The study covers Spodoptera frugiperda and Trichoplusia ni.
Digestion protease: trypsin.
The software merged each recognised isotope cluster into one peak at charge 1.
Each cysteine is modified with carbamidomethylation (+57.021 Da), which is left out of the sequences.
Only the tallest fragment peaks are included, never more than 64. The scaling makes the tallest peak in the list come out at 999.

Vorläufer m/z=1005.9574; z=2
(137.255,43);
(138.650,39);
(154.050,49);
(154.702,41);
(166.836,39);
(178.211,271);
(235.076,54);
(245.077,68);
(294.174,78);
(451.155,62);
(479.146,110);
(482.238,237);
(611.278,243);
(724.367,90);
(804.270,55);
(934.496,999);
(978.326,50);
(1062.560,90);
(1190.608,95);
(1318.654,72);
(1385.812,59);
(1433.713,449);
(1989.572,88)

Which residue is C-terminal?
Arginine, symbol R.

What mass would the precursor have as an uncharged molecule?
2009.900 Da, which is the difference m/z − 1.00728 multiplied by 2.

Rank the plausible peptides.
  SM[+15.9949]DEVDQQQPLLESYGR (prob. 0.99)

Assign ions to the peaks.
934.496 y8 | 1433.713 y12 | 611.278 y5 | 482.238 y4 | 479.146 b4 | 1190.608 y10 | 724.367 y6 | 1062.560 y9 | 1318.654 y11 | 245.077 internal DE | 804.270 b7-NH3 | 235.076 b2